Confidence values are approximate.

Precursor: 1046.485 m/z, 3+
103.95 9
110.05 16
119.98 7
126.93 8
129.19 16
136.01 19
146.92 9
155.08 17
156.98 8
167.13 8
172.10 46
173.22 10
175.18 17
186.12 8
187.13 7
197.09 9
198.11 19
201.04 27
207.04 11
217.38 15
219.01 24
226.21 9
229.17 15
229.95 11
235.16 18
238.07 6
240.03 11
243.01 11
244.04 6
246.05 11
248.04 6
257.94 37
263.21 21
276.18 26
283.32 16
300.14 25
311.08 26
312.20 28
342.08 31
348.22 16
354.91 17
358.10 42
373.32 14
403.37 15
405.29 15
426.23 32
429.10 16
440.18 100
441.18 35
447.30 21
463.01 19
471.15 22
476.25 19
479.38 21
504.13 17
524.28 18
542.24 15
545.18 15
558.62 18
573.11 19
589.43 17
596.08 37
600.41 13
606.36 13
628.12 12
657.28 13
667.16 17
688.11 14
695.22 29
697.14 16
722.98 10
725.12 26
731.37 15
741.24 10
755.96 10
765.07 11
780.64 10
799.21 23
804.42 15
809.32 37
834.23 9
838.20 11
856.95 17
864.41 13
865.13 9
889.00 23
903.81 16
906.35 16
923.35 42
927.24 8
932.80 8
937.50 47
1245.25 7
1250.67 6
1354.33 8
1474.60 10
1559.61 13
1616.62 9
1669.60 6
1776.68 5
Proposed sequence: GNADLAYILSMDPC(cam)GHC(cam)LIINNVNFC(cam)R [99%]
Modified residues: carbamidomethylation on C14, carbamidomethylation on C17 and carbamidomethylation on C26
Molecular formula: C133H209N39O41S4
Monoisotopic mass: 3136.4351 Da
Matched intensity: 29%
Precursor neutral mass: 3136.433 Da
Peak identities: 103.95 immonium M; 110.05 immonium H; 119.98 immonium F; 136.01 immonium Y; 172.10 b2; 175.18 y1; 243.01 b3; 348.22 y5++; 358.10 b4; 405.29 y6++; 471.15 b5; 524.28 b6-H2O; 542.24 b6; 596.08 y4; 695.22 y5; 809.32 y6; 889.00 y14++; 906.35 y7-NH3; 923.35 y7; 937.50 y15++; 1559.61 y12; 1616.62 y13; 1776.68 y14

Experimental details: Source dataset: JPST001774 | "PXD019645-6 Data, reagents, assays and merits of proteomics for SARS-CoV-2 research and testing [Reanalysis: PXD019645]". Cell line lysates digested to peptides, analysed on an Orbitrap Fusion Lumos; includes stable isotope labelled and PRM assays; these runs are reprocessed search results. Protease used: trypsin. What were the spectra measured on? Orbitrap Fusion Lumos. Low-resolution MS/MS; allow 0.5 m/z on fragment masses.